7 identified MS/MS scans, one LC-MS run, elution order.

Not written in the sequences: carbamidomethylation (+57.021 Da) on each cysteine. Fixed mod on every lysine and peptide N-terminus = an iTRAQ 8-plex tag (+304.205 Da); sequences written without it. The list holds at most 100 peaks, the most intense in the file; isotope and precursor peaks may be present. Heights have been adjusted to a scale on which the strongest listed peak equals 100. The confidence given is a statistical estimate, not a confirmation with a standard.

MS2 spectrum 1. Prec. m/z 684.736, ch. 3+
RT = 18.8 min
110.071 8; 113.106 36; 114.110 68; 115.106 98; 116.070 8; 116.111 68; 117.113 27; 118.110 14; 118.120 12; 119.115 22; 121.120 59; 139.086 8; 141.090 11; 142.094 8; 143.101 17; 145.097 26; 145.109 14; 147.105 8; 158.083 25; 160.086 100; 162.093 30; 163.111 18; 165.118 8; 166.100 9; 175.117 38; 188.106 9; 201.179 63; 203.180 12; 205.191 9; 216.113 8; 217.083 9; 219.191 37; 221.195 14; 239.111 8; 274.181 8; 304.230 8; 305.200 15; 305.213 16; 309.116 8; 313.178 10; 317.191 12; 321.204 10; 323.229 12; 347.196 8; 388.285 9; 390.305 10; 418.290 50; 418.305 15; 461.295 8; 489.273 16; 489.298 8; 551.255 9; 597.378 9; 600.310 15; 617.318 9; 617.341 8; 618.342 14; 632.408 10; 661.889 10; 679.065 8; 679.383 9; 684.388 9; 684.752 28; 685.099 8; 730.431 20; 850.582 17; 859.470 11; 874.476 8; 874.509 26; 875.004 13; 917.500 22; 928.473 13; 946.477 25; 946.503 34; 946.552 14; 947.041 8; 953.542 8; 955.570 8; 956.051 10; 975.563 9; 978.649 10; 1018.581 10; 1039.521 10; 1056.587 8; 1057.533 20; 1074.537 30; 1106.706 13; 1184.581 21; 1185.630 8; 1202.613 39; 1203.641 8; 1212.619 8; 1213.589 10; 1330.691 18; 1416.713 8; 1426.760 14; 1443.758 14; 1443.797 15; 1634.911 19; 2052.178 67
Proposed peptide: LKQQSELQSQVR (99%)
Molecular formula: C74[13C]14H154N26[15N]2O27; Bonds covered: 10 of 11; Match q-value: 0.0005; Taxon: Mus musculus; Measured neutral mass: 2051.186 Da
Annotated peaks: 113.11 reporter ion, 114.11 reporter ion, 115.11 reporter ion, 116.11 reporter ion, 117.11 reporter ion, 118.11 reporter ion, 118.12 reporter ion, 119.12 reporter ion, 121.12 reporter ion, 175.12 y1, 274.18 y2, 305.21 intact tag, 390.31 a1, 418.29 b1, 489.27 y4, 597.38 b5(2+), 600.31 y5-NH3, 617.34 y5, 661.89 b6(2+), 679.07 parent-NH3(3+), 730.43 y6, 850.58 b2, 859.47 y7, 928.47 y8-H2O, 946.50 y8, 978.65 b3, 1057.53 y9-NH3, 1074.54 y9, 1106.71 b4, 1184.58 y10-H2O, 1202.61 y10, 1634.91 y11, 2052.18 parent

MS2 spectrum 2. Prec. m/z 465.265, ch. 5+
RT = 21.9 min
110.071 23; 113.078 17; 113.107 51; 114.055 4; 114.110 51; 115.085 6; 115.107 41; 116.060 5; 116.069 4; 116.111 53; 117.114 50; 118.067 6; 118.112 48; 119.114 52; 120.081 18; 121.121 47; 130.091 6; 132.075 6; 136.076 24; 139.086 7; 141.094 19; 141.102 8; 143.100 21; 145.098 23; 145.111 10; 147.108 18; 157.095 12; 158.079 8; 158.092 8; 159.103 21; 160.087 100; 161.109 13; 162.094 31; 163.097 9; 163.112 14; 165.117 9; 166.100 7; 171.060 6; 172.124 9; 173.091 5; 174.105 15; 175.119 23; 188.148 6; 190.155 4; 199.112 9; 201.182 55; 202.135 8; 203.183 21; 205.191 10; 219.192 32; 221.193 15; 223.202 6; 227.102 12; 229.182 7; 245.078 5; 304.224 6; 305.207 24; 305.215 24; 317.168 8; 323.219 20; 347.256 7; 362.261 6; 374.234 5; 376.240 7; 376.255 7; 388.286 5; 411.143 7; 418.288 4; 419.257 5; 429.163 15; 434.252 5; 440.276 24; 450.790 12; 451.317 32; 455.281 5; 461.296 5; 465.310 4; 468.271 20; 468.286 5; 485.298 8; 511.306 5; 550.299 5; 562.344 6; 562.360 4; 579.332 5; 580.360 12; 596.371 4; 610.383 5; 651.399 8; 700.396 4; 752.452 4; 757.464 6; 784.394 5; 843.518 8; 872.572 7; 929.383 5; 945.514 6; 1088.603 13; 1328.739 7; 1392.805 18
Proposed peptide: YKPESDELTAEK (90%)
Molecular formula: C82[13C]21H168N23[15N]3O33; Bonds covered: 7 of 11; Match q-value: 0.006; Taxon: Mus musculus; Measured neutral mass: 2321.289 Da
Annotated peaks: 113.11 reporter ion, 114.11 reporter ion, 115.11 reporter ion, 116.11 reporter ion, 117.11 reporter ion, 118.11 reporter ion, 119.11 reporter ion, 121.12 reporter ion, 136.08 Y immonium, 440.28 a1, 450.79 b2(2+), 451.32 y1, 468.27 b1, 562.34 y2-H2O, 580.36 y2, 651.40 y3, 752.45 y4, 872.57 a2, 1328.74 b6

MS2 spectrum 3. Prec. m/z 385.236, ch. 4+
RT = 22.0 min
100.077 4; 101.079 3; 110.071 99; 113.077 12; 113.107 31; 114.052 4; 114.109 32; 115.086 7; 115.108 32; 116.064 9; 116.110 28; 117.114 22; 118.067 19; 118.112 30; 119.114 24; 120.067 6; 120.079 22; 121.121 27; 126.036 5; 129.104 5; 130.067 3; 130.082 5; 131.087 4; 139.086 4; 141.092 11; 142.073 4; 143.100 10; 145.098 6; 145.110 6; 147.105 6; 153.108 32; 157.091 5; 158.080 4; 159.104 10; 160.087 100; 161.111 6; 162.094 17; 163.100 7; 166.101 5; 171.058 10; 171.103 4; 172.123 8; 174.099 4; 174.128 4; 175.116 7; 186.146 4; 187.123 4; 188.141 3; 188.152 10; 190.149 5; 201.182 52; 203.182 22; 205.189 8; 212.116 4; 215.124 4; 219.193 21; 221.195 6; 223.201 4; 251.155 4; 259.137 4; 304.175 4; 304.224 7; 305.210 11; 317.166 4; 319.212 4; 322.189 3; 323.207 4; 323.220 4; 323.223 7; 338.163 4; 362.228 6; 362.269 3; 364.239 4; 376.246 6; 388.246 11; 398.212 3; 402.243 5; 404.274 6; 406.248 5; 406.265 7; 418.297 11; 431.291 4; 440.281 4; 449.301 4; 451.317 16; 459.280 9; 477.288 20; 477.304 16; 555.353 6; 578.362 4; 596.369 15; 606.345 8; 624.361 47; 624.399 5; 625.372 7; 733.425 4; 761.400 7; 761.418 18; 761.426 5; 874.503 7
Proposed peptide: TAFHLAAAK (98%)
Molecular formula: C57[13C]14H116N18[15N]2O17; Bonds covered: 6 of 8; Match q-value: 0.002; Taxon: Mus musculus; Measured neutral mass: 1536.915 Da
Annotated peaks: 110.07 H immonium, 113.11 reporter ion, 114.11 reporter ion, 115.11 reporter ion, 116.11 reporter ion, 117.11 reporter ion, 118.11 reporter ion, 119.11 reporter ion, 121.12 reporter ion, 322.19 HLA internal, 406.27 b1, 449.30 a2, 451.32 y1, 459.28 b2-H2O, 477.30 b2, 596.37 a3, 606.35 b3-H2O, 624.36 b3, 733.43 a4, 761.43 b4, 874.50 b5

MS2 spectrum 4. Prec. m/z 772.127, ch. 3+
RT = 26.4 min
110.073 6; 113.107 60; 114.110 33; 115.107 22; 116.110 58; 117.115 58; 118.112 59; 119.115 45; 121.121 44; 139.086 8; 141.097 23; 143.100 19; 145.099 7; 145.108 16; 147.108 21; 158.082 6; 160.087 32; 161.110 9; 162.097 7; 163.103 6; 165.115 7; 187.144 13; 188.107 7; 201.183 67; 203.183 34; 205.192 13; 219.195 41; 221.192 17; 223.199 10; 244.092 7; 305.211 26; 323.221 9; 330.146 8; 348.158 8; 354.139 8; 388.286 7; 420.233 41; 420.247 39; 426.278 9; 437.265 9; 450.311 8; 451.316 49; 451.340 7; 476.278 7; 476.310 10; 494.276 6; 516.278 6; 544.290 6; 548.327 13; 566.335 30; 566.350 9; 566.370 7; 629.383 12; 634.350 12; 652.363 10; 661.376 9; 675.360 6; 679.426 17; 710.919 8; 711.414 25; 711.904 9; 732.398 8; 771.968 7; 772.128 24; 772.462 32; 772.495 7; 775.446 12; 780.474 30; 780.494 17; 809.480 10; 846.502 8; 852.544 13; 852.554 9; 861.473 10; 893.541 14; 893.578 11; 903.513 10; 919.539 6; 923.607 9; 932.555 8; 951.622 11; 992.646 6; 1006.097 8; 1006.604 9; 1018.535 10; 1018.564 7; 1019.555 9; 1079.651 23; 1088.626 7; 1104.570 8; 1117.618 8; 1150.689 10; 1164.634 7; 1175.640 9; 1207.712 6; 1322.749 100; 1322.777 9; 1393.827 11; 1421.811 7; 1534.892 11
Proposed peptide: DKVQAGDVITIDK (99%)
Molecular formula: C81[13C]21H176N25[15N]3O31; Bonds covered: 12 of 12; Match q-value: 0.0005; Taxon: Mus musculus; Measured neutral mass: 2313.359 Da
Annotated peaks: 113.11 reporter ion, 114.11 reporter ion, 115.11 reporter ion, 116.11 reporter ion, 117.12 reporter ion, 118.11 reporter ion, 119.12 reporter ion, 121.12 reporter ion, 244.09 AGD internal, 305.21 intact tag, 420.23 b1, 451.32 y1, 476.31 b3(2+), 548.33 y2-H2O, 566.35 y2, 679.43 y3, 711.41 b8(2+), 772.13 parent(3+), 772.46 parent(3+) M+1, 780.47 y4, 809.48 b10-H2O(2+), 852.54 b2, 893.58 y5, 923.61 a3, 951.62 b3, 992.65 y6, 1079.65 b4, 1150.69 b5, 1207.71 b6, 1322.75 b7, 1393.83 a8, 1421.81 b8, 1534.89 b9

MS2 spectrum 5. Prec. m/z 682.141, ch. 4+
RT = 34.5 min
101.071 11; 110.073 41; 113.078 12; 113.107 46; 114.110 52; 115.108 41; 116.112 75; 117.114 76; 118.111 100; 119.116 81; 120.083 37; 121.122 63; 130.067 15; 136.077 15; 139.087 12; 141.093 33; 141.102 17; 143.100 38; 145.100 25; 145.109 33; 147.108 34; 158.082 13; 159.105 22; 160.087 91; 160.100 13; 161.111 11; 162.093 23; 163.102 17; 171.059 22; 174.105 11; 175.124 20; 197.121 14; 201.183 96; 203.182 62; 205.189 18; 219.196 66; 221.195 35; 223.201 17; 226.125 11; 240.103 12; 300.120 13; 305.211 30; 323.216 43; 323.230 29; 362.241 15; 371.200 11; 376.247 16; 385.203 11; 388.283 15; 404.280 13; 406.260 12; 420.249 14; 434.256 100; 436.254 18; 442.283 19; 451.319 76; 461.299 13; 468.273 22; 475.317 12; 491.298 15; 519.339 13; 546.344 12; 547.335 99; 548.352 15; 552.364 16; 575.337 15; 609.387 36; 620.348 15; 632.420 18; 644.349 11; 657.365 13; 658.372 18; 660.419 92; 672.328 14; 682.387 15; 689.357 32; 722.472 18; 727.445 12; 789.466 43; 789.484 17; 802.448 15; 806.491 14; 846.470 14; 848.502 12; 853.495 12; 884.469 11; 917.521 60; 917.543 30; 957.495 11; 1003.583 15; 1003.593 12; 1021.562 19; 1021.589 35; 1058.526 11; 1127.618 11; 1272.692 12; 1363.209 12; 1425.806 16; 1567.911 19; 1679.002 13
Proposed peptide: ELIEQLQNKPSDLGTK (90%)
Molecular formula: C99[13C]21H205N30[15N]3O37; Bonds covered: 13 of 15; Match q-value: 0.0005; Taxon: Mus musculus; Measured neutral mass: 2724.535 Da
Annotated peaks: 101.07 Q immonium, 113.11 reporter ion, 114.11 reporter ion, 115.11 reporter ion, 116.11 reporter ion, 117.11 reporter ion, 118.11 reporter ion, 119.12 reporter ion, 121.12 reporter ion, 300.12 PSD internal, 305.21 intact tag, 406.26 a1, 434.26 b1, 451.32 y1, 519.34 a2, 547.34 b2, 552.36 y2, 609.39 y3, 632.42 a3, 660.42 b3, 722.47 y4, 727.45 y8(2+), 789.47 b4, 848.50 y10(2+), 917.52 b5, 1003.58 y7-H2O, 1021.59 y7, 1272.69 b8, 1567.91 y9

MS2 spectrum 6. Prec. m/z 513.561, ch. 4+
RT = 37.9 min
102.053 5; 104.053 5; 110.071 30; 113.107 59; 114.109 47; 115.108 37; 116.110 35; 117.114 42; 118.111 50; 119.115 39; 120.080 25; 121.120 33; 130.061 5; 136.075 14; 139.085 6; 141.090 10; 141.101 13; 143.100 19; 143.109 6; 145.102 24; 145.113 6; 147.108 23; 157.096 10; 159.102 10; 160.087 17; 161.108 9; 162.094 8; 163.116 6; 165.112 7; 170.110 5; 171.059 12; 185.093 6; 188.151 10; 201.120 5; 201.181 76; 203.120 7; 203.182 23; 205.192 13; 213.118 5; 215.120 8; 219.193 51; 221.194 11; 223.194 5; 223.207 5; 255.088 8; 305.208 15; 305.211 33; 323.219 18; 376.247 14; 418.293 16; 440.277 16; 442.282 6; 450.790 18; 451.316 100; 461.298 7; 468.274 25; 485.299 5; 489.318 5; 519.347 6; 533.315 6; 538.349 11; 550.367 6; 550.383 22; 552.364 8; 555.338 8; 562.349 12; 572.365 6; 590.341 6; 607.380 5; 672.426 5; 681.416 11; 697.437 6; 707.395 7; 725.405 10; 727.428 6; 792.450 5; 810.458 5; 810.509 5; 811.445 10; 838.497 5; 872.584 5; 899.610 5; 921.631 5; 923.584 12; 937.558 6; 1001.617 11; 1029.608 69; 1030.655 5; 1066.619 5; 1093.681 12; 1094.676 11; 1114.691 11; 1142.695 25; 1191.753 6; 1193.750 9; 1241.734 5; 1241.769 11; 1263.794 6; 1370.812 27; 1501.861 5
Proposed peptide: YKELVEMVK (99%)
Molecular formula: C73[13C]21H159N20[15N]3O24S; Bonds covered: 8 of 8; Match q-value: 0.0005; Taxon: Mus musculus; Measured neutral mass: 2050.215 Da
Annotated peaks: 102.05 E immonium, 104.05 M immonium, 113.11 reporter ion, 114.11 reporter ion, 115.11 reporter ion, 116.11 reporter ion, 117.11 reporter ion, 118.11 reporter ion, 119.12 reporter ion, 121.12 reporter ion, 136.08 Y immonium, 305.21 intact tag, 440.28 a1, 442.28 b2-NH3(2+), 450.79 b2(2+), 451.32 y1, 468.27 b1, 550.38 y2, 681.42 y3, 792.45 y4-H2O, 810.46 y4, 872.58 a2, 1001.62 a3, 1029.61 b3, 1142.70 b4, 1241.77 b5, 1370.81 b6, 1501.86 b7

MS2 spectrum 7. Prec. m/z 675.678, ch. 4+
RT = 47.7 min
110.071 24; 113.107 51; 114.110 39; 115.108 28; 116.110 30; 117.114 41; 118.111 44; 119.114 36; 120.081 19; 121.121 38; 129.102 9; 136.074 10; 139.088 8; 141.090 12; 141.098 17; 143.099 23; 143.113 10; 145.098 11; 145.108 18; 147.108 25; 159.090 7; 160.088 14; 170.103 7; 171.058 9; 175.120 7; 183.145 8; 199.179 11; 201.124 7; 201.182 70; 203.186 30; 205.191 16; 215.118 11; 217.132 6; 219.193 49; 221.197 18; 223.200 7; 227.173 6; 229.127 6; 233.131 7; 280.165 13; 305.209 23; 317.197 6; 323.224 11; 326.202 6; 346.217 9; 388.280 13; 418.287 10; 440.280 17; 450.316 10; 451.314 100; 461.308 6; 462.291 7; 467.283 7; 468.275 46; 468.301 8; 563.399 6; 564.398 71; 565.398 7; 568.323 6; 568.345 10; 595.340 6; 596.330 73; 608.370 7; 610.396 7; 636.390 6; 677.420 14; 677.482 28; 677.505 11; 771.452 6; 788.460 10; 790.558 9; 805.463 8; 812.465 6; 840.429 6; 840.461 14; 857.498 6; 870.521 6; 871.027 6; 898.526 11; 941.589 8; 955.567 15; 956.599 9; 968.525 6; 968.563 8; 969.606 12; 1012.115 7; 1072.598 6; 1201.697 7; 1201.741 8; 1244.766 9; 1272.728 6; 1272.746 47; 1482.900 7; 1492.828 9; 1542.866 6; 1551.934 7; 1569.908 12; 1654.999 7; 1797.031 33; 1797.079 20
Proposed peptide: YQPFKPLSIGGIIILK (99%)
Molecular formula: C109[13C]21H215N28[15N]3O29; Bonds covered: 12 of 15; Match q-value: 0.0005; Measured neutral mass: 2698.683 Da
Annotated peaks: 113.11 reporter ion, 114.11 reporter ion, 115.11 reporter ion, 116.11 reporter ion, 117.11 reporter ion, 118.11 reporter ion, 119.11 reporter ion, 121.12 reporter ion, 136.07 Y immonium, 305.21 intact tag, 440.28 a1, 451.31 y1, 468.28 b1, 564.40 y2, 565.40 y2 M+1, 568.35 a2, 596.33 b2, 677.42 PFK internal, 677.48 y3, 790.56 y4, 840.46 b4, 870.52 b10(2+), 871.03 b10(2+) M+1, 955.57 b12(2+), 1012.12 b13(2+), 1272.75 b5, 1482.90 b7, 1551.93 b8-H2O, 1569.91 b8, 1797.03 b11

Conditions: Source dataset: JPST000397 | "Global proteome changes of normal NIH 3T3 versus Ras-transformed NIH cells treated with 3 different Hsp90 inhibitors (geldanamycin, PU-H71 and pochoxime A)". Taxon: Mus musculus. Cell pellets after 24 h inhibitor or DMSO treatment; tryptic digestion, iTRAQ 8-plex labelling, peptide fractionation, LC-MS/MS on TripleTOF 5600, quantification with ProteinPilot. The sample: material: cultured fibroblast cells; time: 24 h treatment; medium: DMEM with 10% fetal bovine serum; mixed in run: normal NIH-3T3 and Ras-transformed NIH-3T3 cells treated with vehicle (DMSO), geldanamycin, PU-H71 or pochoxime A. Peptides were produced with trypsin as the protease. Instrument | TripleTOF 5600.